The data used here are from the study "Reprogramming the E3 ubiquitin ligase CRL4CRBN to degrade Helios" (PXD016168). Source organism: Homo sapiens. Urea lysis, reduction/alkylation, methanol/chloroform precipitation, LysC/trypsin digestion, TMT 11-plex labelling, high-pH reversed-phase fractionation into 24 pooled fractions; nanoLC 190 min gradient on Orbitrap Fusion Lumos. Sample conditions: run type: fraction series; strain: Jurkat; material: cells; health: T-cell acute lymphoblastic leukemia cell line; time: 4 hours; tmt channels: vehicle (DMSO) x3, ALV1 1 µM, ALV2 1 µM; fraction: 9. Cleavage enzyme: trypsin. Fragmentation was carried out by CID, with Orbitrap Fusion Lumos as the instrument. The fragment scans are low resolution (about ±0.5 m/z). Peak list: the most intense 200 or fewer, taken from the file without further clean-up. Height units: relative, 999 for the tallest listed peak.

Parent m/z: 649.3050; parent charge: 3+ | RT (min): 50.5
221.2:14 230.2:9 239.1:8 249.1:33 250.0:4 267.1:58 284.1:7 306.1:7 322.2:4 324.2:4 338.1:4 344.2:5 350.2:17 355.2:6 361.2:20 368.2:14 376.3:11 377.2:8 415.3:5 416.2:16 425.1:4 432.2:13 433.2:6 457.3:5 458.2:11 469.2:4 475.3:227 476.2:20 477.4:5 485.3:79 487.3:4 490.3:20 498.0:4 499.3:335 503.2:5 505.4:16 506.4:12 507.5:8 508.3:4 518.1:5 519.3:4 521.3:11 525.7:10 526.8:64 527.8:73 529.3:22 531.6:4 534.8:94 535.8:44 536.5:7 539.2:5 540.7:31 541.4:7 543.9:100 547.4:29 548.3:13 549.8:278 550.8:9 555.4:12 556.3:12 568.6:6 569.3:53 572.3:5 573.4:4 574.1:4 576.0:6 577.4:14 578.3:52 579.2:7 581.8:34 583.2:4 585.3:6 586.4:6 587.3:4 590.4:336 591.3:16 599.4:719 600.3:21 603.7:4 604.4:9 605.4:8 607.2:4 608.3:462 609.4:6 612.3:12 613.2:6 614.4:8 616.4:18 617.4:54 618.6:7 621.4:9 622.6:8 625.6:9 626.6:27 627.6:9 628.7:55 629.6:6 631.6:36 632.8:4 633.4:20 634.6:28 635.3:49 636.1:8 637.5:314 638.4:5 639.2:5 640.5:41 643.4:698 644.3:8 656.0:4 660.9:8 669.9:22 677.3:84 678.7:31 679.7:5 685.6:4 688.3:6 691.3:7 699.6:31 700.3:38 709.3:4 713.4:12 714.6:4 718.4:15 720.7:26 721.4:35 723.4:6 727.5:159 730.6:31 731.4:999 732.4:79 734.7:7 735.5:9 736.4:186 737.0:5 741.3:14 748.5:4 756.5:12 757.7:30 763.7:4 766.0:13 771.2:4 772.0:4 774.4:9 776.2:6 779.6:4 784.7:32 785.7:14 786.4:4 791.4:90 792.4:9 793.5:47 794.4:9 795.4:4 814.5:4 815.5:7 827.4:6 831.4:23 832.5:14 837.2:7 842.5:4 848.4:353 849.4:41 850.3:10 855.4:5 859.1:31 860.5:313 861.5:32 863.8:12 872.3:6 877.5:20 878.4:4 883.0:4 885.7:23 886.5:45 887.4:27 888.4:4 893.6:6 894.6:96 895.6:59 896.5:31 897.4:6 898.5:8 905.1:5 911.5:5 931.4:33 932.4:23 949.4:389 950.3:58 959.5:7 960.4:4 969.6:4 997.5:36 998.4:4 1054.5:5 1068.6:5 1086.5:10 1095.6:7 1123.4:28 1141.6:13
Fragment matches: y3 +NWR = 475.3, y4 +D = 590.4, y5 +S = 677.3, y6 +N = 791.4, y7 +G = 848.4, y8 +T = 949.4, y9++ +H = 543.9, y10++ +E = 608.3, b2 +[TMT6plex]-WL = 529.3, b4 +SD = 731.4, b5 +E = 860.5, b6 +H = 997.5, b6++ = 499.3, b7++ +T = 549.8, b8++ +G = 578.3, b9++ +N = 635.3, b11++ +SD = 736.4, b12++ +N = 793.5, b13++ +W = 886.5, y7-NH3 = 831.4, y8-H2O = 931.4, y9-H2O++ = 534.8, b11-H2O++ = 727.5, y10-H2O++ or b3-NH3 = 599.4, p-H2O+++ = 643.4, y3 isotope = 476.2, y4 isotope = 591.3, b4 isotope = 732.4, y6 isotope = 792.4, y7-NH3 isotope = 832.5, y7 isotope = 849.4, b5 isotope = 861.5, y8 isotope = 950.3, b6 isotope = 998.4
Rank 1: [TMT6plex]-WLSDEHTGNSDNWR
ID confidence: 99%
PTMs: a TMT 6/10/11-plex tag on the N-terminus
Calculated mass: 1944.8917 Da
Precursor mass error: +0.7 ppm
Matched intensity: 71%
Protein match: Terminal uridylyltransferase 7 (TUT7, Q5VYS8)
Protein positions: 101-114
Residues whose order the peaks leave open: W1-L2, S3-D4